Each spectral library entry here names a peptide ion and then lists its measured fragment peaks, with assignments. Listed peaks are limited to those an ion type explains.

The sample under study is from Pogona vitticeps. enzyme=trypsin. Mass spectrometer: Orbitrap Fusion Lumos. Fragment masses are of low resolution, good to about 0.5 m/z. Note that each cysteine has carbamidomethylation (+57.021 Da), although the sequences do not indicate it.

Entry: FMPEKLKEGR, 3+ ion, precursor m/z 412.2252
'175.19': 11 <y1>
'232.29': 8 <y2>
'251.17': 28 <a2>
'361.14': 11 <y3>
'406.34': 8 <parent-H2O³⁺>
'430.41': 19 <y7²⁺>
'478.96': 100 <y8²⁺>
'489.33': 19 <y4>
'544.35': 11 <y9²⁺>
'602.40': 26 <y5>
'730.52': 25 <y6>
'859.52': 12 <y7>
Est. probability: 0.99